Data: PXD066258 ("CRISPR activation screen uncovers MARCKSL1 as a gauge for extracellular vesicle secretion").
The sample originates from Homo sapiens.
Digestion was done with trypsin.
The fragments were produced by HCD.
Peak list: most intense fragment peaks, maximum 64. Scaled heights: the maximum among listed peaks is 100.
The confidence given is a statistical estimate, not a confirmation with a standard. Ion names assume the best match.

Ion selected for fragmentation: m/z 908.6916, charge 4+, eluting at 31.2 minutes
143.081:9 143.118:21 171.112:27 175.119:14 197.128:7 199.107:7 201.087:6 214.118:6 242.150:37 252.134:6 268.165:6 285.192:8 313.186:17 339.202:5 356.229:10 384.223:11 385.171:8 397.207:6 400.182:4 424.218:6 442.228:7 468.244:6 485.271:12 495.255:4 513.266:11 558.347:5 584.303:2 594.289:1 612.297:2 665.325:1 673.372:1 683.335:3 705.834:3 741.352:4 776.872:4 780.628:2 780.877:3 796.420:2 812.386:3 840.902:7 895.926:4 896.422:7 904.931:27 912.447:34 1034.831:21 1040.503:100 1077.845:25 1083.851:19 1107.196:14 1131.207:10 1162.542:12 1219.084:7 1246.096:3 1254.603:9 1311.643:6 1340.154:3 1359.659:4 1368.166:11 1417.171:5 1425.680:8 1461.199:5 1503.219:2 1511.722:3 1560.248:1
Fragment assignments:
y1 +R: 175.119
y4 +QVR: 558.347
y5 +D: 673.372
y12++: 705.834
y13++ +A: 741.352
y14++ +A: 776.872
y15++ +A: 812.386
y16++ +G: 840.902
y17++ +Q: 904.931
y22++: 1162.542
y23++ +L: 1219.084
y24++ +A: 1254.603
y27++ +GGL: 1368.166
y27+++: 912.447
y28++ +N(deam): 1425.680
y29++ +A: 1461.199
y30++ +T: 1511.722
y31++ +P: 1560.248
y31+++: 1040.503
y33+++ +AE: 1107.196
b2 +GL: 171.112
b3 +A: 242.150
b4 +A: 313.186
b5 +A: 384.223
b6 +E: 513.266
y17-H2O++: 895.926
y17-NH3++: 896.422
y24-NH3++: 1246.096
y27-NH3++: 1359.659
y28-NH3++: 1417.171
y30-NH3++: 1503.219
b6-H2O: 495.255
a2: 143.118
a4: 285.192
a5: 356.229
a6: 485.271
AA internal: 143.081
PT internal: 199.107
AE internal: 201.087
AAA internal: 214.118
PTAN(deam) internal: 385.171
Proposed peptide: GLAAAEPTAN(deam)GGLALASIEDQGAAAGGYC(cam)GSRDQVRR
Certainty: 0.95
Modifications: deamidation on N10 and carbamidomethylation on C29
Theoretical neutral mass: 3630.7445 Da
Explained intensity: 76%
Bond coverage: 21 of 36
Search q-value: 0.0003
Protein: Neutral amino acid transporter B(0) (SLC1A5, Q15758)
Location: 11-47
Observed mass: 3630.737 Da